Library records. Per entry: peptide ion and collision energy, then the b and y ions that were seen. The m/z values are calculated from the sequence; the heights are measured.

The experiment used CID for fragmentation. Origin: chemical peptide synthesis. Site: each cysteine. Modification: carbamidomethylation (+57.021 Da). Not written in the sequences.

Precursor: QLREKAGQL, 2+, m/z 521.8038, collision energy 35
242.150 / 2708 b2
260.160 / 1320 y2
317.182 / 531 y3
323.182 / 1382 y6++
328.198 / 123 b5++
388.219 / 883 y4
392.227 / 1390 b7++
398.251 / 1443 b3
401.233 / 1086 y7++
456.257 / 10000 b8++
457.775 / 874 y8++
516.314 / 518 y5
527.294 / 1875 b4
645.357 / 775 y6
655.389 / 2573 b5
726.426 / 2517 b6
783.447 / 2269 b7
801.458 / 997 y7
911.506 / 245 b8
914.542 / 72 y8

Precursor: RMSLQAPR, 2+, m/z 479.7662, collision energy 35
175.119 / 454 y1
236.137 / 10 y4++
272.172 / 401 y2
288.149 / 103 b2
308.665 / 91 b5++
336.195 / 17 y6++
343.209 / 297 y3
344.184 / 79 b6++
375.181 / 149 b3
401.716 / 45 y7++
471.267 / 10000 y4
488.265 / 231 b4
584.352 / 359 y5
616.324 / 1147 b5
671.383 / 1560 y6
687.361 / 2932 b6
784.413 / 623 b7
802.424 / 2238 y7

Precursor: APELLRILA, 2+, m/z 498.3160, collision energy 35
169.097 / 484 b2
203.139 / 598 y2
293.208 / 2 y5++
298.140 / 1072 b3
316.223 / 169 y3
340.708 / 678 b6++
349.750 / 8 y6++
397.250 / 2874 b7++
411.224 / 1005 b4
414.271 / 108 y7++
453.792 / 10000 b8++
462.797 / 7783 y8++
472.324 / 1879 y4
524.308 / 710 b5
585.408 / 3083 y5
680.409 / 1399 b6
698.492 / 2295 y6
793.493 / 3438 b7
827.535 / 2274 y7
906.577 / 324 b8
924.588 / 94 y8

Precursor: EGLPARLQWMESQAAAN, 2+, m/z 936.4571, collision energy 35
275.135 / 117 y3
300.155 / 33 b3
346.172 / 470 y4
397.208 / 93 b4
433.248 / 107 b8++
468.245 / 187 b5
474.231 / 373 y5
526.288 / 377 b9++
561.263 / 942 y6
624.346 / 509 b6
656.329 / 548 b11++
690.305 / 1389 y7
699.845 / 757 b12++
702.838 / 502 y12++
737.430 / 1147 b7
738.357 / 384 y13++
763.875 / 1599 b13++
786.883 / 2173 y14++
799.393 / 4551 b14++
821.346 / 2092 y8
834.912 / 5049 b15++
843.425 / 1243 y15++
865.489 / 2971 b8
870.430 / 10000 b16++
1007.425 / 1713 y9
1051.568 / 2073 b9
1135.484 / 635 y10
1182.609 / 2089 b10
1248.568 / 223 y11
1311.651 / 2188 b11
1398.683 / 715 b12
1404.669 / 294 y12
1475.706 / 101 y13
1526.742 / 1162 b13
1572.759 / 201 y14
1597.779 / 663 b14
1668.816 / 117 b15
1742.864 / 22 y16

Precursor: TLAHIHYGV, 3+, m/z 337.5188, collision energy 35
118.086 / 210 y1
175.108 / 153 y2
212.121 / 141 b4++
215.139 / 939 b2
238.119 / 7 y4++
268.663 / 20 b5++
286.176 / 30 b3
294.661 / 50 y5++
337.193 / 25 b6++
338.171 / 10 y3
363.190 / 269 y6++
398.709 / 10000 y7++
418.724 / 214 b7++
423.235 / 44 b4
447.235 / 1746 b8++
455.251 / 5742 y8++
475.230 / 46 y4
536.319 / 16 b5
588.314 / 195 y5
673.378 / 47 b6
725.373 / 17 y6
796.410 / 2 y7

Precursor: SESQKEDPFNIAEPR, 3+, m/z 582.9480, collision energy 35
175.119 / 130 y1
201.111 / 55 y3++
217.082 / 944 b2
272.172 / 2063 y2
293.171 / 201 y5++
304.114 / 117 b3
345.159 / 76 b6++
350.193 / 690 y6++
401.214 / 1498 y3
402.672 / 476 b7++
423.727 / 62 y7++
432.173 / 302 b4
451.199 / 443 b8++
472.251 / 10000 y4
472.253 / 10000 y8++
524.733 / 2389 b9++
529.767 / 157 y9++
560.267 / 476 b5
581.754 / 2 b10++
585.336 / 56 y5
638.296 / 4294 b11++
658.336 / 779 y11++
673.815 / 1510 b12++
689.310 / 250 b6
699.378 / 2739 y6
722.365 / 495 y12++
738.336 / 1567 b13++
765.881 / 7549 y13++
804.337 / 1322 b7
830.402 / 27 y14++
846.447 / 167 y7
901.390 / 202 b8
943.500 / 144 y8
1048.458 / 710 b9
1058.526 / 46 y9
1162.501 / 284 b10
1187.569 / 7 y10
1275.585 / 5 b11

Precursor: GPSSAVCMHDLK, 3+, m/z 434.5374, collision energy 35
147.113 / 839 y1
155.081 / 1680 b2
188.116 / 56 y3++
242.114 / 881 b3
256.645 / 420 y4++
260.197 / 2954 y2
322.165 / 52 y5++
329.146 / 247 b4
375.224 / 465 y3
400.183 / 645 b5
402.181 / 1381 y6++
451.715 / 1349 y7++
464.194 / 161 b9++
487.233 / 1960 y8++
499.251 / 249 b6
521.708 / 3232 b10++
530.749 / 3352 y9++
574.265 / 10000 y10++
578.250 / 1488 b11++
622.792 / 440 y11++
643.323 / 498 y5
659.282 / 114 b7
790.322 / 66 b8
803.354 / 164 y6
902.422 / 47 y7
927.381 / 8 b9
973.459 / 23 y8